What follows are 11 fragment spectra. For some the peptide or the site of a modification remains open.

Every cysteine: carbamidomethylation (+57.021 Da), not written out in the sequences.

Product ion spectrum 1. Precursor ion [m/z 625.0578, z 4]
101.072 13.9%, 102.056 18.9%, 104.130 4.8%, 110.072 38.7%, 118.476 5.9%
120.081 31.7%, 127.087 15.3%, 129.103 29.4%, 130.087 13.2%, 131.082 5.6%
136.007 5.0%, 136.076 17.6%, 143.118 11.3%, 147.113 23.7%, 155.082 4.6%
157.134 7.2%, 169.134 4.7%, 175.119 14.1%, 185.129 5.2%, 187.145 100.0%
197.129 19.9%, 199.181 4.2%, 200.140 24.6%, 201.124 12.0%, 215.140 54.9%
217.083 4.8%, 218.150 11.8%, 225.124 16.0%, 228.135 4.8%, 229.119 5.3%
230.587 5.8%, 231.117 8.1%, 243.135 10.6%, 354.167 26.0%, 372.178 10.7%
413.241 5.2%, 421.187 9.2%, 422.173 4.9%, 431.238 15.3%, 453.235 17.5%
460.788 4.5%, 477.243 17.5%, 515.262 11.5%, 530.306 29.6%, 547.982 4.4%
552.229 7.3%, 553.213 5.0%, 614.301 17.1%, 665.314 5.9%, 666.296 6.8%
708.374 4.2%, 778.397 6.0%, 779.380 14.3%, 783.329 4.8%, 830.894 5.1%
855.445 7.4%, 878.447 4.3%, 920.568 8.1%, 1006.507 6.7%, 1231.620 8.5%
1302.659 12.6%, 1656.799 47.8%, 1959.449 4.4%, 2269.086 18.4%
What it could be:
#1 NIHDTSDLDAIAKDVFQHSQSR (fairly high, 90%)
Mods: none; Bonds covered: 8 of 21; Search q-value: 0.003; From protein: Constitutive coactivator of PPAR-gamma-like protein 1 (FAM120A, Q6A0A9); Order not shown by the fragments: N1-I2, H3-D7, L8-A10, K13-Q17, S19-S21
Identified fragments: y1 175.119, y4 477.243, y5 614.301, y10 1231.620, y11 1302.659, y12²⁺ 708.374, b2 228.135, b7 783.329, a2 200.140, internal-LDAI 413.241, immonium Q 101.072, immonium H 110.072, immonium F 120.081

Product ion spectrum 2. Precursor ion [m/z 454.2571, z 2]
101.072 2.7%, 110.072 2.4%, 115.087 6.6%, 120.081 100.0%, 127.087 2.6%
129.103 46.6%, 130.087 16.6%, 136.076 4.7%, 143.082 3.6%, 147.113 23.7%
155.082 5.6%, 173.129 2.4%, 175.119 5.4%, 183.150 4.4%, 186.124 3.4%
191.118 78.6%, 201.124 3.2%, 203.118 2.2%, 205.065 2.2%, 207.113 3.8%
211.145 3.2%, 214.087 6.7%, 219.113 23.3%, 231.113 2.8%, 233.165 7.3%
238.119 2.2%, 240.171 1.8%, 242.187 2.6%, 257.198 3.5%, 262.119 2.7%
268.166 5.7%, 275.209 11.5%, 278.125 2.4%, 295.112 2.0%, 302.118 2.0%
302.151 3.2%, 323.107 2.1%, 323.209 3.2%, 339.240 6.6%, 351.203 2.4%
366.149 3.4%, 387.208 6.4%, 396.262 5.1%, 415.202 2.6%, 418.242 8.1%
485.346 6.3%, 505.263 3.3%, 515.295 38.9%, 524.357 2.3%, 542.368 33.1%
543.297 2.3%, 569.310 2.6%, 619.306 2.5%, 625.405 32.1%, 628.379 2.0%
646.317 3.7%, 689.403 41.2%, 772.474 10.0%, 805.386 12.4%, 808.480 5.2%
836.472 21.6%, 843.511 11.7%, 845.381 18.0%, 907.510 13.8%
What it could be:
#1 AFM(ox)GPLKK (fairly high, 95%)
Mods: oxidation on M3; Bonds covered: 6 of 7; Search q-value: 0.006; From protein: Large ribosomal subunit protein uL3 (Rpl3, P27659); Order not shown by the fragments: P5-L6
Identified fragments: y1 147.113, y2 275.209, y4 485.346, y5 542.368, y6 689.403, y7 836.472, b2 219.113, b3 366.149, y1-H2O 129.103, y1-NH3 130.087, y2-H2O 257.198, y6-CH4SO 625.405, y7-CH4SO 772.474, b3-CH4SO 302.151, b6-CH4SO 569.310, a2 191.118, precursor 907.510, internal-GP-CO 127.087, internal-GP 155.082, internal-PL-CO 183.150, internal-M(ox)G 205.065, internal-PL 211.145, internal-LK 242.187, internal-GPL 268.166, internal-FM(ox) 295.112, internal-M(ox)GP 302.118, internal-PLK 339.240, internal-GPLK 396.262, internal-M(ox)GPL 415.202, immonium F 120.081

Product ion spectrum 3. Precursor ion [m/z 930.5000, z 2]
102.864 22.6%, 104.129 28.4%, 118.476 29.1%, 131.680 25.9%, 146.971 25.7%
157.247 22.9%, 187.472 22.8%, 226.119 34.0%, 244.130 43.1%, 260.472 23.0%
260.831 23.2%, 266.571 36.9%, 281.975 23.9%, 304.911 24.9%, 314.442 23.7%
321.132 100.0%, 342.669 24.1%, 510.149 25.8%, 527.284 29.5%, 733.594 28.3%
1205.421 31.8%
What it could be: unknown

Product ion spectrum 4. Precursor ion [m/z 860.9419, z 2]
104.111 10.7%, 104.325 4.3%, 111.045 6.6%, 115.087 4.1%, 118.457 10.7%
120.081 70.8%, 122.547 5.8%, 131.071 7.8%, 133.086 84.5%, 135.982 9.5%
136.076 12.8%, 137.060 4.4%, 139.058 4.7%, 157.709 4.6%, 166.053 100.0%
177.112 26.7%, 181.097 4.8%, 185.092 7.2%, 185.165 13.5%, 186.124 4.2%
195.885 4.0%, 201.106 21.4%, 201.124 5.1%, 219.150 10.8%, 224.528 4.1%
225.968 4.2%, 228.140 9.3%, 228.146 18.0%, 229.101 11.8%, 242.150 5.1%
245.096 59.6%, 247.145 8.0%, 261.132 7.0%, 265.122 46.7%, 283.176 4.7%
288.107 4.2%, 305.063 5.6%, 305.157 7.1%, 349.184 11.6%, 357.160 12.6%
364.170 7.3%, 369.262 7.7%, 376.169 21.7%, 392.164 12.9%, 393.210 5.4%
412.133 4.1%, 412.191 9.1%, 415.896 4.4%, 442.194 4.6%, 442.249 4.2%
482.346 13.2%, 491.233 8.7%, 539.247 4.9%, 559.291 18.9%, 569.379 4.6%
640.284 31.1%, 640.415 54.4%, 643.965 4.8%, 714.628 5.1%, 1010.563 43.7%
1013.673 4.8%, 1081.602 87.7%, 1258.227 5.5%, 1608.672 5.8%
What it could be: unassigned

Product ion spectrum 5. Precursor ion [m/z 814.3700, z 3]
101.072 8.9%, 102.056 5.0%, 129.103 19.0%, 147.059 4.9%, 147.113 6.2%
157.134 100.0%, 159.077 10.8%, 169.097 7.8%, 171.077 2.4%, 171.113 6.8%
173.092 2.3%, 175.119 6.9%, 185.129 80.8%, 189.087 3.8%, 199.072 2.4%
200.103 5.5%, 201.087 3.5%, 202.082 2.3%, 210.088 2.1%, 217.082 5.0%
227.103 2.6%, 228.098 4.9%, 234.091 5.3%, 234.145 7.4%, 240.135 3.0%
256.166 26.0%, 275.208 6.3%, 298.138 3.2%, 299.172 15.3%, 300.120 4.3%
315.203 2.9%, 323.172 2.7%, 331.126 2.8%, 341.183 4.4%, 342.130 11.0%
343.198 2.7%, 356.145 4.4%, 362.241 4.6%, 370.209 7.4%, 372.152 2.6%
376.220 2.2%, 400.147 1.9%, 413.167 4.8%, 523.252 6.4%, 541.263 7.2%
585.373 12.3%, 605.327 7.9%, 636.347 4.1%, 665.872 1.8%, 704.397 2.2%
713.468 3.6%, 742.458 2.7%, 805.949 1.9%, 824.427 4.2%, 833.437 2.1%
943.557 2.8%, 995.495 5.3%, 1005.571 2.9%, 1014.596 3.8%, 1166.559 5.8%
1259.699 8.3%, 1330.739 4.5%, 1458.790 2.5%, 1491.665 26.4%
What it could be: no reliable match

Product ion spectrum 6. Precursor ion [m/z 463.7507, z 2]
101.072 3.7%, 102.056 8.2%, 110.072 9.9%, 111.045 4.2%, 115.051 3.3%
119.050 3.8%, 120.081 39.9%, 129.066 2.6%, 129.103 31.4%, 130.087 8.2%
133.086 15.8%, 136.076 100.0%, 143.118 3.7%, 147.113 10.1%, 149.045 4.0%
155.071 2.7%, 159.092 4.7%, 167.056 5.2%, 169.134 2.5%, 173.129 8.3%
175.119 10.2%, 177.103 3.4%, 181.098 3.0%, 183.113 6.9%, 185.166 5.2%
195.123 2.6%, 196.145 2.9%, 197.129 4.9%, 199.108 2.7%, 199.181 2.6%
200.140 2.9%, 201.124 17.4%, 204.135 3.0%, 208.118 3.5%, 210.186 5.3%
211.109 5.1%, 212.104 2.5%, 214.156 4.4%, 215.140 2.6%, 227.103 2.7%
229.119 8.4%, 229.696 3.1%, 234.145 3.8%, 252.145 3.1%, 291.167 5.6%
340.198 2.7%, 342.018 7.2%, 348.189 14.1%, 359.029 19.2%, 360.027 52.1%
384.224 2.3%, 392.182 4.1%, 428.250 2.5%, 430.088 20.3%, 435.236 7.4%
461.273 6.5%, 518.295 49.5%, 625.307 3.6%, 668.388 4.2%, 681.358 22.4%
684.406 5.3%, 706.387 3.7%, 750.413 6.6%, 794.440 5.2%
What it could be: no peptide assigned

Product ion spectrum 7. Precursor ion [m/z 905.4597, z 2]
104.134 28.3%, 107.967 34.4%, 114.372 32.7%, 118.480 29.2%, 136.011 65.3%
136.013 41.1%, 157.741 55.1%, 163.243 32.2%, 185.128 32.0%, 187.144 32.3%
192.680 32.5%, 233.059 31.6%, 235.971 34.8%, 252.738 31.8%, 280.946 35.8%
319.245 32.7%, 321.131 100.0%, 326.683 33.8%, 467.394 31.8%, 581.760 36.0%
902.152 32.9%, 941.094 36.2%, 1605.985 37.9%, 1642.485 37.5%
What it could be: no reliable match

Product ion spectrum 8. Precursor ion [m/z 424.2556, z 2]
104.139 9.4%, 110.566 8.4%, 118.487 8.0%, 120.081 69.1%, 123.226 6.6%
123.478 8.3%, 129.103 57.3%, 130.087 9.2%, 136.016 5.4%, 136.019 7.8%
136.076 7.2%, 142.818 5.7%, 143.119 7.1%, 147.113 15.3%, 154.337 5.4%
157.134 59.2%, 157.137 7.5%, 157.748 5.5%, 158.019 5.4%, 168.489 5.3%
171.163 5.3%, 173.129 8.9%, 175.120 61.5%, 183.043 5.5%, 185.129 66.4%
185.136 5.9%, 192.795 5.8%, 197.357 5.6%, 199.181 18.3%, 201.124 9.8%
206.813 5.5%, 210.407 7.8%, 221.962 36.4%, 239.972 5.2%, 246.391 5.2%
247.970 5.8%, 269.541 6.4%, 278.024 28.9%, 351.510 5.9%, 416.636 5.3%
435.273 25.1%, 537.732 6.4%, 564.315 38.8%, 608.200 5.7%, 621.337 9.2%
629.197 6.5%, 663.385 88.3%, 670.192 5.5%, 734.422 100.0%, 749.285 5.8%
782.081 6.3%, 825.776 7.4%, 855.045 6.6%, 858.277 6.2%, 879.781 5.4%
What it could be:
#1 IAVEFLR (fairly high, 85%)
Mods: none; Bonds covered: 5 of 6; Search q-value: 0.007; From protein: COMM domain-containing protein 2 (Commd2, Q8BXC6); Order not shown by the fragments: F5-L6
Identified fragments: y1 175.120, y3 435.273, y4 564.315, y5 663.385, y6 734.422, b2 185.129, a2 157.134, immonium F 120.081

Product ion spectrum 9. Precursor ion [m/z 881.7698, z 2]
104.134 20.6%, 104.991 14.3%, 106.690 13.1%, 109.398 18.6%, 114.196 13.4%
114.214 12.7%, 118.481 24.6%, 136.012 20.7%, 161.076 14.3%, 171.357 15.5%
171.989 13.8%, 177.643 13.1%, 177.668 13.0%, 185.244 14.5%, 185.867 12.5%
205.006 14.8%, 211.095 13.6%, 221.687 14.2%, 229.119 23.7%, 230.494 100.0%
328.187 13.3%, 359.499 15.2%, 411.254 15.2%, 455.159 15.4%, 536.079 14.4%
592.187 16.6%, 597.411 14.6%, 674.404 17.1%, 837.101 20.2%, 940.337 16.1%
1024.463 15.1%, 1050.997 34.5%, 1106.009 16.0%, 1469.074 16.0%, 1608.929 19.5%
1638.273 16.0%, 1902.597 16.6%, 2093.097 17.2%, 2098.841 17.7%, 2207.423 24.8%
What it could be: no confident match

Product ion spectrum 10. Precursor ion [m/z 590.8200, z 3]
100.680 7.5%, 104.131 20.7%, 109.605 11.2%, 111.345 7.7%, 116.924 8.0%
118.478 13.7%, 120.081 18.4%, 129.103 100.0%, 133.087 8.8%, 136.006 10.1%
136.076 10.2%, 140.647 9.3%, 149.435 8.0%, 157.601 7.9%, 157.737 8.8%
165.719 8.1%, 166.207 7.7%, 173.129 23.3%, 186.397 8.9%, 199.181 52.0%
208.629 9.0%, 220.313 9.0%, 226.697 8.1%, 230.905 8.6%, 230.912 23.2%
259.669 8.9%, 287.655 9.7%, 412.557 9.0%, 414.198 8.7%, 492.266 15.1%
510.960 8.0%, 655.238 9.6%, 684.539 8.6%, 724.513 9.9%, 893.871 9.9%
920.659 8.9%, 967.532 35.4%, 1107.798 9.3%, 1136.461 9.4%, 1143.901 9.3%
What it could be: unidentified

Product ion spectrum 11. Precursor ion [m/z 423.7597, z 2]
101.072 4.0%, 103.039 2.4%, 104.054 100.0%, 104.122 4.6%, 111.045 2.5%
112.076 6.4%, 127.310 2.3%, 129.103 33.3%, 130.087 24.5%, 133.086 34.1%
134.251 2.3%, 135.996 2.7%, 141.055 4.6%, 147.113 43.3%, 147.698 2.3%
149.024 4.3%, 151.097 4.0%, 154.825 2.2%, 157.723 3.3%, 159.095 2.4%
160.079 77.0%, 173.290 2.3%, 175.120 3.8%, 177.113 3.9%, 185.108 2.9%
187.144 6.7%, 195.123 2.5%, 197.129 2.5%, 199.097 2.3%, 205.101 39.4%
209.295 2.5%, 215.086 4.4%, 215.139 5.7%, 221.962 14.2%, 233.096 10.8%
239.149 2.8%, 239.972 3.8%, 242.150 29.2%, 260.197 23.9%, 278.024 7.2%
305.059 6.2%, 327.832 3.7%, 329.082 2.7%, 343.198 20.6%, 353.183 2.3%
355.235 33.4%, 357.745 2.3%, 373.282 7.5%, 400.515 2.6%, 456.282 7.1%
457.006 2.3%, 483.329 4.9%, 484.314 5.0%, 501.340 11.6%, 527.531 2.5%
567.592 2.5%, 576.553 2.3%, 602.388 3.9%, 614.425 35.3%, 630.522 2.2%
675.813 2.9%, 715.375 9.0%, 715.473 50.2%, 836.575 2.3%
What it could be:
#1 MTLQLIK (high, 98%)
Mods: none; Bonds covered: 6 of 6; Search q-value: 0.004; From protein: Suppressor of SWI4 1 homolog (Ppan, Q91YU8); Order not shown by the fragments: none
Identified fragments: y1 147.113, y2 260.197, y3 373.282, y4 501.340, y5 614.425, y6 715.473, b2 233.096, y1-H2O 129.103, y1-NH3 130.087, y4-H2O 483.329, y4-NH3 484.314, b2-H2O 215.086, a2 205.101, internal-TL-CO 187.144, internal-TL-H2O 197.129, internal-TL 215.139, internal-LQ 242.150, internal-TLQ 343.198, internal-LQL 355.235, internal-TLQL 456.282, immonium Q 101.072, immonium M 104.054

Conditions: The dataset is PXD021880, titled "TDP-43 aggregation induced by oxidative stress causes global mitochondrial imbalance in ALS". Sample: Mus musculus. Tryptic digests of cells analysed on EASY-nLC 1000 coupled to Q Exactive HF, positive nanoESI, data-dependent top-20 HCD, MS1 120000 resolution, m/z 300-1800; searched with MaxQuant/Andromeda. The proteins underwent trypsin digestion. Mass spectrometer: Q Exactive HF. Peaks come from MaxQuant's processed lists, in which most multiply charged fragments are given as 1+.